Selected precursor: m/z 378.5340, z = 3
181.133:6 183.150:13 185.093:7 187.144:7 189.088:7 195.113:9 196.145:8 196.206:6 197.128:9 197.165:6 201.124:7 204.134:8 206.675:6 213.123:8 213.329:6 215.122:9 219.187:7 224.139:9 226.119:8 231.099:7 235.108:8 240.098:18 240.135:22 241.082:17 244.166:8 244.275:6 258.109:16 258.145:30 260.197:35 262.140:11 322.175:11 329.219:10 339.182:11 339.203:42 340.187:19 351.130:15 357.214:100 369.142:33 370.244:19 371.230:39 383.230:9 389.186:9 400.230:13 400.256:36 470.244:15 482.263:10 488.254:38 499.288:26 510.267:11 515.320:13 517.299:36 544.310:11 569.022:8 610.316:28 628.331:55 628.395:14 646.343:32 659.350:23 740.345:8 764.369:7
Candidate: KEVMEEQLK 0.95
Elemental formula: C48H84N12O17S
Calculated mass: 1132.5798 Da
Precursor mass error: +0.3 ppm
Intensity explained: 54%
Protein match: Ribosomal RNA-processing protein 17 (RRP17, Q04031)
Precursor neutral mass: 1132.580 Da
Residues whose order the peaks leave open: K1-E2, E6-Q7, L8-K9
Peak annotations:
181.133 6 unknown
183.150 13 unknown
185.093 7 unknown
187.144 7 unknown
189.088 7 unknown
195.113 9 unknown
196.145 8 unknown
196.206 6 unknown
197.128 9 unknown
197.165 6 unknown
201.124 7 unknown
204.134 8 unknown
206.675 6 unknown
213.123 8 unknown
213.329 6 unknown
215.122 9 unknown
219.187 7 unknown
224.139 9 unknown
226.119 8 unknown
231.099 7 unknown
235.108 8 unknown
240.098 18 internal EQ-H2O
240.135 22 b2-H2O
241.082 17 unknown
244.166 8 unknown
244.275 6 unknown
258.109 16 internal EQ
258.145 30 b2
260.197 35 y2
262.140 11 unknown
322.175 11 unknown
329.219 10 a3
339.182 11 unknown
339.203 42 b3-H2O
340.187 19 b3-NH3
351.130 15 unknown
357.214 100 b3
369.142 33 unknown
370.244 19 y3-H2O
371.230 39 y3-NH3
383.230 9 unknown
389.186 9 unknown
400.230 13 unknown
400.256 36 unknown
470.244 15 b4-H2O
482.263 10 unknown
488.254 38 b4
499.288 26 y4-H2O
510.267 11 unknown
515.320 13 unknown
517.299 36 y4
544.310 11 unknown
569.022 8 unknown
610.316 28 unknown
628.331 55 y5-H2O
628.395 14 unknown
646.343 32 y5
659.350 23 unknown
740.345 8 unknown
764.369 7 unknown

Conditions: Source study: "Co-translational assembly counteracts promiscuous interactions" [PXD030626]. Material from Saccharomyces cerevisiae was analysed. The proteins had been digested by trypsin. Instrument used: Orbitrap Fusion Lumos. Fragment m/z values are singly charged equivalents where a charge could be assigned, and as recorded otherwise.